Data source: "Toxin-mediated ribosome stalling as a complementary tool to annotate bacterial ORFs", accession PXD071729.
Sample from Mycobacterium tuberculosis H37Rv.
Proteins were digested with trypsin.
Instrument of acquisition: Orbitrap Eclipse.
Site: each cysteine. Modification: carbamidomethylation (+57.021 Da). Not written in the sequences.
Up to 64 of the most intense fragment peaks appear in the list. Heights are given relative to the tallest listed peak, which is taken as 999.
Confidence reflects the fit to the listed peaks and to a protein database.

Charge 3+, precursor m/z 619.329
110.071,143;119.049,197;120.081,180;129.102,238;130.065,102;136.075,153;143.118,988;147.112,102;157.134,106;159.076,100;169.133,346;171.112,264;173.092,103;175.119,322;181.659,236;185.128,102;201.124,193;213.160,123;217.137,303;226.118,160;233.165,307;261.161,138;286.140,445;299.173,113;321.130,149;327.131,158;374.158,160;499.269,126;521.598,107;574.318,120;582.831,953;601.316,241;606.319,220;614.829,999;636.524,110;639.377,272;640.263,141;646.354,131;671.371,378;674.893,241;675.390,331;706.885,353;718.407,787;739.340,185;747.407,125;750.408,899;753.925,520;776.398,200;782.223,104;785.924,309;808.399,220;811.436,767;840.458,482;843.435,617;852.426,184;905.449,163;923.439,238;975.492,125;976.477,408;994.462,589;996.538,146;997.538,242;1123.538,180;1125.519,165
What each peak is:
175.12: y1
614.83: y10++
671.37: y11++
706.89: y12++
750.41: y13++
785.92: y14++
843.44: y15++
171.11: b2
286.14: b3
582.83: y10-CH4SO++
606.32: y10-NH3++
674.89: y12-CH4SO++
718.41: y13-CH4SO++
753.93: y14-CH4SO++
811.44: y15-CH4SO++
143.12: a2
675.39: y12-CH4SO++ isotope
Ranked matches:
  GLDASALPQM(ox)VTVERPR - highly likely, 90%
PTMs: oxidation on M10
Elemental formula: C78H134N24O26S
Bond coverage: 7 of 16
From protein: Arginine--tRNA ligase (argS, P9WFW5)
Organism: Mycobacterium tuberculosis
Order not shown by the fragments: G1-L2, P8-P16